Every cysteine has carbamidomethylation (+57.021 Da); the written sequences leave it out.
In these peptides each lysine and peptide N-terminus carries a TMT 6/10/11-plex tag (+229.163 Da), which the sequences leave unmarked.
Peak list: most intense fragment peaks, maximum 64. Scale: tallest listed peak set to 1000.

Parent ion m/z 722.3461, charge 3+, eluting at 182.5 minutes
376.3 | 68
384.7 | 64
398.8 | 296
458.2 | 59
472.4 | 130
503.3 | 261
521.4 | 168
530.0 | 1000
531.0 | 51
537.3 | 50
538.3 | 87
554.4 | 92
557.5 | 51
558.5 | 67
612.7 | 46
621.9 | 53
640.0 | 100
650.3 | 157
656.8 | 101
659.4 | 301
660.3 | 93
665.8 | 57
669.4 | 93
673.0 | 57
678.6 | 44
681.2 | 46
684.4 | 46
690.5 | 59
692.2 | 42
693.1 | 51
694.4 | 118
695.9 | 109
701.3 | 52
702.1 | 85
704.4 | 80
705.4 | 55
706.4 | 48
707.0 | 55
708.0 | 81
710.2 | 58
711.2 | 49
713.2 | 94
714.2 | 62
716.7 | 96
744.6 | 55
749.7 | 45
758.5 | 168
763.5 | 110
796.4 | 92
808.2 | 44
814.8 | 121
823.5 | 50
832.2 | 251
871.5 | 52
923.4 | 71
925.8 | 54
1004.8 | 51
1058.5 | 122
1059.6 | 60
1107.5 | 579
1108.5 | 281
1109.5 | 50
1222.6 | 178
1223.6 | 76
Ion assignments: 398.8 is b5 2+; 472.4 is b6 2+; 503.3 is y4; 530.0 is b7 2+; 554.4 is y9 2+; 621.9 is b9 2+; 650.3 is y5; 659.4 is b4; 660.3 is b4 isotope; 702.1 is b10 2+; 716.7 is precursor-H2O 3+; 758.5 is b11 2+; 763.5 is y6; 796.4 is b5; 832.2 is b12 2+; 871.5 is b13-H2O 2+; 923.4 is y7; 1058.5 is b7; 1059.6 is b7 isotope; 1107.5 is y9; 1108.5 is y9 isotope; 1222.6 is y10; 1223.6 is y10 isotope
Peptide call: APFNHFDPSCLFPACR
ID confidence: confident, 99%
Calculated monoisotopic mass: 2164.0185 Da
Matched intensity: 63%
Bonds covered: 8 of 15
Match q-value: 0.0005
Organism: Rattus norvegicus
Neutral mass: 2164.016 Da

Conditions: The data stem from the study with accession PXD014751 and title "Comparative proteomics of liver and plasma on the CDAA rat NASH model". The sample derives from Rattus norvegicus. The sample: strain: Han Wistar (RjHan:WI); time: 12 weeks on diet; diet: CDAA and CSAA animals mixed in one TMT plex. Proteolysis was carried out with trypsin. How were the spectra acquired? On Orbitrap Fusion Lumos, using CID. Expect fragment mass errors of up to 0.5 m/z.